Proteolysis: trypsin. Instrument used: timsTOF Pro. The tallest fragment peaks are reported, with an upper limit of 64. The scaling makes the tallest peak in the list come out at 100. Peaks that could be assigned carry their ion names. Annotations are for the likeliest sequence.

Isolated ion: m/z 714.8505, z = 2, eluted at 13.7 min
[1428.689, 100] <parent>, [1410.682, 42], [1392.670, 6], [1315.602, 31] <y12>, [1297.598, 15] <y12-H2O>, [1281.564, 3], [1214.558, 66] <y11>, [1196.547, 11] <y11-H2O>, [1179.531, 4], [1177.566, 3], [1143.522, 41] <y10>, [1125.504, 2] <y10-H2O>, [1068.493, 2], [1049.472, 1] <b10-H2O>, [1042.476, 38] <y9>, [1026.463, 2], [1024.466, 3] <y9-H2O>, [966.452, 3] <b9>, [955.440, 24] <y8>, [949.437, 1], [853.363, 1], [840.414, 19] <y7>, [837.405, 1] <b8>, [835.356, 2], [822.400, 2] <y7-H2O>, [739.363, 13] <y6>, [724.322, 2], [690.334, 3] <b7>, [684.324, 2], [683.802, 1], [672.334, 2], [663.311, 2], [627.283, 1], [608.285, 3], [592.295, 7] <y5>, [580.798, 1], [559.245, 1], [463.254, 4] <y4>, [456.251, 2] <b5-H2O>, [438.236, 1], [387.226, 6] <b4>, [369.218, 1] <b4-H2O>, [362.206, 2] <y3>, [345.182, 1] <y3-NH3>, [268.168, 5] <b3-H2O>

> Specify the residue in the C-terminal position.
K = lysine.

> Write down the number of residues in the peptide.
13 amino acid residues.

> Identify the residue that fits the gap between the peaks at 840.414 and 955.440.
The residue matching the gap of 115.026 is aspartate (D), residue mass 115.027.

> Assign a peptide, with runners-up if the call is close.
ITATSDTFETNTK - 99%